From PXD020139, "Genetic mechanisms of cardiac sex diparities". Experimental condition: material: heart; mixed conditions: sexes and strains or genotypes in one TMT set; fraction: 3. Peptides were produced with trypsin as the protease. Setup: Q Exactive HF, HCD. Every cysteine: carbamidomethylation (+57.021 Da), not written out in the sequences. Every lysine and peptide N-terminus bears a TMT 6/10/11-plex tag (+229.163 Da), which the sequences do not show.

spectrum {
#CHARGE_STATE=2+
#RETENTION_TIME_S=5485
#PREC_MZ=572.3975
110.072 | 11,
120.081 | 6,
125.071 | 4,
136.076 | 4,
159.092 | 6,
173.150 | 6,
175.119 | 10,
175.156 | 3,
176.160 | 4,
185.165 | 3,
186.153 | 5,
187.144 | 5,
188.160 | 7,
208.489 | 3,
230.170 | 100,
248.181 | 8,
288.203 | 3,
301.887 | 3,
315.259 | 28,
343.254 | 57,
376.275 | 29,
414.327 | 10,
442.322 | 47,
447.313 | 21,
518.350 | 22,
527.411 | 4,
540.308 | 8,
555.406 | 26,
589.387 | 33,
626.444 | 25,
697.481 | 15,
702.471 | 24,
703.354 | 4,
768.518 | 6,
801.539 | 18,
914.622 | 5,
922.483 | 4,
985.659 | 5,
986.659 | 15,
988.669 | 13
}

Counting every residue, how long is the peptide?
Its length is 7 residues.

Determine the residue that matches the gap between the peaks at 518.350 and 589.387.
gap=71.037; residue=alanine (A); residue mass=71.037

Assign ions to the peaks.
376.275 (y1), 447.313 (y2), 518.350 (y3), 589.387 (y4), 702.471 (y5), 801.539 (y6), 343.254 (b1), 442.322 (b2), 555.406 (b3), 626.444 (b4), 697.481 (b5), 768.518 (b6), 315.259 (a1), 414.327 (a2), 527.411 (a3), 230.170 (cleaved tag)

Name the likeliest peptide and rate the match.
LVIAAAK - near certain, 98%